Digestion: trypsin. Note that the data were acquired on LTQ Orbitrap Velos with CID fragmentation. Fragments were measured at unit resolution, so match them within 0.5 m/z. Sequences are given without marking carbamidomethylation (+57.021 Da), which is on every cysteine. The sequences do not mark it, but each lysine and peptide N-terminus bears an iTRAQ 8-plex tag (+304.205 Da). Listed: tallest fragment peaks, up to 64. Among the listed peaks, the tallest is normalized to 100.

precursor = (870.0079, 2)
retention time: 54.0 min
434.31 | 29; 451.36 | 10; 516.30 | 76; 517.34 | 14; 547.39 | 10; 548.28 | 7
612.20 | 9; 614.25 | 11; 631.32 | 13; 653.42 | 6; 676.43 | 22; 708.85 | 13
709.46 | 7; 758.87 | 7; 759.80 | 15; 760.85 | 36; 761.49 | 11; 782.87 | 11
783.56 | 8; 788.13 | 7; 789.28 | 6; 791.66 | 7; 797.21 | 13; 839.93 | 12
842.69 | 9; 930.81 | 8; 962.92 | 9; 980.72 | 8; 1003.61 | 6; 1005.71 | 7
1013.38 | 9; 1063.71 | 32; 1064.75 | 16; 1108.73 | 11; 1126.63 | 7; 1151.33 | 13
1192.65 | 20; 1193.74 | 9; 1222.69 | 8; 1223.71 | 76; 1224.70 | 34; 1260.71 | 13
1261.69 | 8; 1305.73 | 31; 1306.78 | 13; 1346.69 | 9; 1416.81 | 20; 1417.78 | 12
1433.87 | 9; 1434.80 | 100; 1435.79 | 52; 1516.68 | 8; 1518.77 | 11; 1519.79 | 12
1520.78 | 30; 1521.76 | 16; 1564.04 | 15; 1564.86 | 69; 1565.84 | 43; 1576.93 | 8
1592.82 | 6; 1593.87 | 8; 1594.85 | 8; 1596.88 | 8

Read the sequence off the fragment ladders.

The precursor ion at m/z 870.0079 carries charge 2+, so its neutral mass is 1738.001 Da.

y series, read from the C-terminus, starting from water plus a proton (19.018):
y(n) 516.30: +497.28 = a gap, not read here
y(n) 631.32: +115.02 = D
y(n) 1063.71: +432.39 = K(+304.21)
y(n) 1192.65: +128.94 = E
y(n) 1305.73: +113.08 = L/I
From the last y ion to the whole peptide (MH+): 433.28 = E with the terminal +304.21

Here is the b series, read from the N-terminus and starting from a proton (1.007):
b1 434.31: +433.30 = E with the terminal +304.21
b2 547.39: +113.08 = L/I
b3 676.43: +129.04 = E
b4 1108.73: +432.30 = K(+304.21)
b5 1223.71: +114.98 = D
b(n) 1564.86: +341.15 = a gap, not read here
Gap from the last b ion to MH+ - H2O: 156.14 = R

Reading, N- to C-terminus: ELEKD{341.15}R (unresolved stretches are given as masses). L = Leu or Ile.

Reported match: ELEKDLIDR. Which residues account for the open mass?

341.15 = LID (calculated 341.195)
Peptide mass: 1738.009 Da (calculated).

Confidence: 0.99
Peak labels: 434.31 b1, 516.30 y4, 517.34 y4 isotope, 547.39 b2, 614.25 y5-NH3, 631.32 y5, 653.42 y8 2+, 676.43 b3, 1063.71 y6, 1064.75 y6 isotope, 1108.73 b4, 1192.65 y7, 1193.74 y7 isotope, 1223.71 b5, 1224.70 b5 isotope, 1305.73 y8, 1306.78 y8 isotope, 1564.86 b8, 1565.84 b8 isotope